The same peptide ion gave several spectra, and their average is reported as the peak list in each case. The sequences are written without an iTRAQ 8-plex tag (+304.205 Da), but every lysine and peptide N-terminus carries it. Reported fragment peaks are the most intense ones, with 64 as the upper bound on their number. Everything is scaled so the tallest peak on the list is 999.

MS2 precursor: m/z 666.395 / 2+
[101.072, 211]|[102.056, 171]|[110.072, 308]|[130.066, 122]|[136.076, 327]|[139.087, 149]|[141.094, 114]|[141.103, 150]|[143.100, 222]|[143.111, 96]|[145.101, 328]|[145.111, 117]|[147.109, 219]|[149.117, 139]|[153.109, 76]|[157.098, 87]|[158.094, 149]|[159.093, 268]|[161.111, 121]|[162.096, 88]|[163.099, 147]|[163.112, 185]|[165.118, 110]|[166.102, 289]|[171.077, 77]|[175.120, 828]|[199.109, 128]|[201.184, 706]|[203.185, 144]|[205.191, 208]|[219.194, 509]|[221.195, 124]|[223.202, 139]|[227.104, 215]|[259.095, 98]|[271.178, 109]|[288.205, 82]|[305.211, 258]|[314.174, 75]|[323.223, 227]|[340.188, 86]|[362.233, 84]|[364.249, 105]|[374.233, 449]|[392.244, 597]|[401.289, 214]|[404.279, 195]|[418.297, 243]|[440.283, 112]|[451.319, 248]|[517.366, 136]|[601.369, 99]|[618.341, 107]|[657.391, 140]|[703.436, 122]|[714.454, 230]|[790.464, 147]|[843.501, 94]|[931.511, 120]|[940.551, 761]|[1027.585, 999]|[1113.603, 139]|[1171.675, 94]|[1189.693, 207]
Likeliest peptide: SPELAELLR
ID confidence: 0.99
Mods: only the fixed ones; Molecular formula: C52[13C]7H102N15[15N]O18; Calculated monoisotopic mass: 1330.7763 Da; Taxon: Escherichia coli
Fragment matches:
102.056 → imm E
158.094 → y1-NH3
175.120 → y1
271.178 → y2-NH3
288.205 → y2
305.211 → tag ion
314.174 → internal ELA
340.188 → internal PEL
364.249 → a1
392.244 → b1
401.289 → y3
601.369 → y5
618.341 → b3
657.391 → precursor-H2O^2
714.454 → y6
843.501 → y7
931.511 → b6
940.551 → y8

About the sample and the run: The sample was sourced from Escherichia coli. The fragments were produced by HCD.